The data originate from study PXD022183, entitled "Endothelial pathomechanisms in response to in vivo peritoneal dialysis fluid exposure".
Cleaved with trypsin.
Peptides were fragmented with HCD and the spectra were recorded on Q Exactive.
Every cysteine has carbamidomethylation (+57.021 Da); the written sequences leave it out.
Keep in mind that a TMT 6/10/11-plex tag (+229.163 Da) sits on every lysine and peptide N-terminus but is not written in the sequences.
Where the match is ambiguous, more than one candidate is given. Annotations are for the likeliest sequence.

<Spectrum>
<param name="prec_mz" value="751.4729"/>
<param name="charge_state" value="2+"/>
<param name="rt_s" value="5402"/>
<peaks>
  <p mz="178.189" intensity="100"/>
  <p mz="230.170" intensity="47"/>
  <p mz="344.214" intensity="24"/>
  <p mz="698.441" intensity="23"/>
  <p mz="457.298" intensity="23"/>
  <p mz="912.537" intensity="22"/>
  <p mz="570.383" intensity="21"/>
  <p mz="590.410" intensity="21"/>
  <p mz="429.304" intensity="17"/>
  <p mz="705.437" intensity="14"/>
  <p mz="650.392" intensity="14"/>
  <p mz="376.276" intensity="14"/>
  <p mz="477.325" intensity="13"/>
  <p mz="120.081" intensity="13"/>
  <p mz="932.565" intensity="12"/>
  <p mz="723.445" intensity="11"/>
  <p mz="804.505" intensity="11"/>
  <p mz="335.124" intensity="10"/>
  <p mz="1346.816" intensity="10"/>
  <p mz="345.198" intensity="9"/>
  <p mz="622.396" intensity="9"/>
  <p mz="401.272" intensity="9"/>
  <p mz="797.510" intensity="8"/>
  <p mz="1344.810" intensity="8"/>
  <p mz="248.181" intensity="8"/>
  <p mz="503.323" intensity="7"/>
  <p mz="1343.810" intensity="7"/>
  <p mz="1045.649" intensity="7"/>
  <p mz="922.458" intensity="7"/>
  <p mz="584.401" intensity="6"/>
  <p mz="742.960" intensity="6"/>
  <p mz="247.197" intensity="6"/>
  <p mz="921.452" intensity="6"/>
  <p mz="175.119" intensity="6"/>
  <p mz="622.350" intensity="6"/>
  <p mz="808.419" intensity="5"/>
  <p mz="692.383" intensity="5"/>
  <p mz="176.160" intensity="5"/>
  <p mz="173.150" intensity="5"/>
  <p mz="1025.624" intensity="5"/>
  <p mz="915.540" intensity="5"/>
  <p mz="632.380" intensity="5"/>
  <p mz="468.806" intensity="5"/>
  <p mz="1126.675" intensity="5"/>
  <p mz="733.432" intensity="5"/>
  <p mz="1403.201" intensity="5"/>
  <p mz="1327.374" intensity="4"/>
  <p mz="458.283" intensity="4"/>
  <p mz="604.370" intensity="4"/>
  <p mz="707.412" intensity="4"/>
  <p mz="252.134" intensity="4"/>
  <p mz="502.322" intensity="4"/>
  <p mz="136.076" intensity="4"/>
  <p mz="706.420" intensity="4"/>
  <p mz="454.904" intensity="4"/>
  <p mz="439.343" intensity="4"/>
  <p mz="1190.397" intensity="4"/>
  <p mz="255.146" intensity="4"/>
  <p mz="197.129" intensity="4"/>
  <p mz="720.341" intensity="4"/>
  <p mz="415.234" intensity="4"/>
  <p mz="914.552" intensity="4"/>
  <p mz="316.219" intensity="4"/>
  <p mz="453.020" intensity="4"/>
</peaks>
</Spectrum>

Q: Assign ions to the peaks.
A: tag ion 230.170, a(1) 316.219, b(1) 344.214, y(1) 376.276, a(2) 429.304, b(2) 457.298, y(2) 477.325, b(3) 570.383, y(3) 590.410, b(4) 698.441, y(4) 705.437, precursor-NH3++ 742.960, b(5) 797.510, y(5) 804.505, b(6) 912.537, y(6)-H2O 914.552, y(6)-NH3 915.540, y(6) 932.565, b(7) 1025.624, y(7) 1045.649, b(8) 1126.675

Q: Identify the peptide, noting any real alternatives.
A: NLLQVDLTK
Match probability: 0.99
Alternatives: none

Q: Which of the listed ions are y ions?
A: y1, y2, y3, y4, y5, y6 and y7.

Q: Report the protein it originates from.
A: cAMP-dependent protein kinase catalytic subunit alpha (PRKACA, P17612), residues 272 to 280; it is shared, with other genes numbering 1.